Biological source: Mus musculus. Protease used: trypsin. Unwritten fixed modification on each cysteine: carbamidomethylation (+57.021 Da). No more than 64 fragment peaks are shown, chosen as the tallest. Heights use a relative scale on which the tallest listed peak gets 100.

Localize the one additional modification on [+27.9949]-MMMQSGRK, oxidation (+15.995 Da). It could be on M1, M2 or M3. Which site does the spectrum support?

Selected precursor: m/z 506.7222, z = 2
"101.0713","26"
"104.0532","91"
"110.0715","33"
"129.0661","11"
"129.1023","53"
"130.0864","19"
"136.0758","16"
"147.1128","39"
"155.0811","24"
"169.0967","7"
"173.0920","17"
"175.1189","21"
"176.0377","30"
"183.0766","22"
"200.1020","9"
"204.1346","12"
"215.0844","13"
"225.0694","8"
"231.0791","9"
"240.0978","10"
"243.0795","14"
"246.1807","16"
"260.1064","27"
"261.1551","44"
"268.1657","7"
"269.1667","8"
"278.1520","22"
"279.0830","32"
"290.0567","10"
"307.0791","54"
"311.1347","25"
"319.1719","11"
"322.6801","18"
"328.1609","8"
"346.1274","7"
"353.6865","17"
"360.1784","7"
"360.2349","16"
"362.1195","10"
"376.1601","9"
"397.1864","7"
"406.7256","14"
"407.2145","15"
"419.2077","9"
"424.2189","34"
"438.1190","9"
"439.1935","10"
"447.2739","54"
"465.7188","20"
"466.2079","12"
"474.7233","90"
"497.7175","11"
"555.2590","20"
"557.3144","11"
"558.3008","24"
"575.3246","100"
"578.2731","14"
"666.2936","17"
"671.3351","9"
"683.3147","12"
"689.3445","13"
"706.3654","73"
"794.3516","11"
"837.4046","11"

M1 is the site: [+27.9949]-M[+15.9949]MMQSGRK. Looking at b1 at 176.0377, y7^2 at 419.2077 and y7 at 837.4046, the match is with M1, not with M2. What is seen for b1 at 176.0377, b2 at 307.0791 and y6 at 706.3654 fits M1 and does not fit M3.

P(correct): 90%
Assignments: [(575.3246, "y5"), (104.0532, "imm(M)"), (474.7233, "p-CH4SO^2"), (706.3654, "y6"), (307.0791, "b2"), (129.1023, "y1-H2O"), (147.1128, "y1"), (279.0830, "a2"), (176.0377, "b1"), (260.1064, "int MQ"), (101.0713, "imm(Q)"), (558.3008, "y5-NH3"), (130.0864, "y1-NH3"), (353.6865, "y6^2"), (360.2349, "y3"), (243.0795, "b2-CH4SO"), (689.3445, "y6-NH3"), (837.4046, "y7"), (557.3144, "y5-H2O"), (497.7175, "p-H2O^2"), (419.2077, "y7^2"), (438.1190, "b3")]